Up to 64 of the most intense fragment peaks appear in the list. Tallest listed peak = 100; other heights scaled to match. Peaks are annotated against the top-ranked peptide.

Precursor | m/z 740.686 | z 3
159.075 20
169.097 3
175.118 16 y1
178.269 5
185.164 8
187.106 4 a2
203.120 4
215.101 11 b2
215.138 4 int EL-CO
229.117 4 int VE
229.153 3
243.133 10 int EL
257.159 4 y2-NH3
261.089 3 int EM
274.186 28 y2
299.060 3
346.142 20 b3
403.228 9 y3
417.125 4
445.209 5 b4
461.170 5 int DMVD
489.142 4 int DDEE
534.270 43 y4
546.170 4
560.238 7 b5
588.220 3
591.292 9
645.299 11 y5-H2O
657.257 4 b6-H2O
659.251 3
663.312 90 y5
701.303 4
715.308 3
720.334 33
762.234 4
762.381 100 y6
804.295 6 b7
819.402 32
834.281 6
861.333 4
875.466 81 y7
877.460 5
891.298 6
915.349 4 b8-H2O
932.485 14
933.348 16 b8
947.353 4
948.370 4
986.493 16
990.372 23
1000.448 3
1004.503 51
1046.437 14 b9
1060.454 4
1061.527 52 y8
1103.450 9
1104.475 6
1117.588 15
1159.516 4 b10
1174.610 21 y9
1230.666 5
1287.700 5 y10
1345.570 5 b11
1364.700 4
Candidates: {"VDMVDDEELLE(cam)LVEMEVR": 0.30, "VDMVDDE(cam)ELLELVEMEVR": 0.20, "VDMVDDEE(cam)LLELVEMEVR": 0.10, "VDMVDD(cam)EELLELVEMEVR": 0.05}
Too few site-determining ions to place the modification firmly.
Measured neutral mass: 2219.036 Da

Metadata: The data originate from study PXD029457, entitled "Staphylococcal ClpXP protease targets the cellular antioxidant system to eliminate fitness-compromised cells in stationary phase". The biological material was derived from Staphylococcus aureus. Proteins were digested with trypsin. The spectra were recorded on Orbitrap Fusion Lumos.